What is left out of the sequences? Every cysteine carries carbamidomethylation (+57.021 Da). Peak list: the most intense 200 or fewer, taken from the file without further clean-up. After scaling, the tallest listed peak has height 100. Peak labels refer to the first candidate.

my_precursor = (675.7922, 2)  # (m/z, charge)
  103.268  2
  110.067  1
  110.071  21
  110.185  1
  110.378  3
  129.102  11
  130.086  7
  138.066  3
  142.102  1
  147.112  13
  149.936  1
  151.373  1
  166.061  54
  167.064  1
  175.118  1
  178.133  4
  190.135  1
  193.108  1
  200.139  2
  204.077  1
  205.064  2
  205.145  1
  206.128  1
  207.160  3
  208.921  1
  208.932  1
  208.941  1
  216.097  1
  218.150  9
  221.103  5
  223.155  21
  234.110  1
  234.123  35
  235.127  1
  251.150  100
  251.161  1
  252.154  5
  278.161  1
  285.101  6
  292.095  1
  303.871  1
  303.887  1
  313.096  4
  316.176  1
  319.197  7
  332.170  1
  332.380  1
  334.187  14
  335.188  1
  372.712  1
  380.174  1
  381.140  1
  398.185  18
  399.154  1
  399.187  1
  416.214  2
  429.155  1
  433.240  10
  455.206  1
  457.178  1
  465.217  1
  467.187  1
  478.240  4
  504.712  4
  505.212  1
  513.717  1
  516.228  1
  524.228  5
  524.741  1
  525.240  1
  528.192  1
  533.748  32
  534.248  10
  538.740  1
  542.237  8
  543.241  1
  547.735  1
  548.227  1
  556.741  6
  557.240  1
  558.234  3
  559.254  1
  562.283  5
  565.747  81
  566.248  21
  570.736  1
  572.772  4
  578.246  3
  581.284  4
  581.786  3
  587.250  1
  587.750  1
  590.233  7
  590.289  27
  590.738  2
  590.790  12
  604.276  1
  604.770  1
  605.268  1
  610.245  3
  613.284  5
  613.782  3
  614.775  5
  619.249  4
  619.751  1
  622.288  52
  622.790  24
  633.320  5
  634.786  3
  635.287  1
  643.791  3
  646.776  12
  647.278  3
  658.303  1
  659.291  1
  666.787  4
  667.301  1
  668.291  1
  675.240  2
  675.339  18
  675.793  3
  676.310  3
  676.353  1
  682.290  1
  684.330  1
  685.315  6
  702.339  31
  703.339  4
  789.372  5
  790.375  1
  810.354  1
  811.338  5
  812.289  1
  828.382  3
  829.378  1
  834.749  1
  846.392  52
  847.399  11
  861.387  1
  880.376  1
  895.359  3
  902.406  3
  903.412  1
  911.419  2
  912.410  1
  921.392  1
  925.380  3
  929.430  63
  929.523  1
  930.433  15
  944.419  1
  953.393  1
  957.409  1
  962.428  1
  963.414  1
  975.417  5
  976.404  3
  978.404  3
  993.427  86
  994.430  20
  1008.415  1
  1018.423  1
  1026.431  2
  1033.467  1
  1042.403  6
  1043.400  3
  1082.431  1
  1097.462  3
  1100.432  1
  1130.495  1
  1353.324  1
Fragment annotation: 147.112 is y1, 218.150 is y2, 319.197 is y3, 433.240 is y4, 562.283 is y5, 633.320 is y6, 880.376 is y8, 1100.432 is y10, 619.249 is y11^2, 251.150 is b2, 558.234 is b5, 129.102 is y1-H2O, 130.086 is y1-NH3, 200.139 is y2-H2O, 416.214 is y4-NH3, 1082.431 is y10-H2O, 610.245 is y11-H2O^2, 223.155 is a2, 666.787 is precursor-H2O^2, 675.793 is precursor^2, 110.071 is immonium H, 252.154 is b2 13C, 619.751 is y11^2 13C
Proposed peptide: IHM(+31.99)GSCAENTAK (high)
Mods: dioxidation on M3
Chemical formula: C52H87N17O21S2
Precursor error: -0.4 ppm
Backbone bonds with an ion: 10 of 11
Source protein: Acetyl-CoA acetyltransferase, mitochondrial (ACAT1, P24752)
Precursor neutral mass: 1349.570 Da

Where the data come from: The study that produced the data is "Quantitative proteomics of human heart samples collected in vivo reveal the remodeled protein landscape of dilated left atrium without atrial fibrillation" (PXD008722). Biological source: Homo sapiens. Conditions of this sample: material: right atrium biopsy; clinical group: mitral valve regurgitation; fraction: 2. The sample was digested using trypsin. The spectra come from Q Exactive, and fragmentation was by HCD.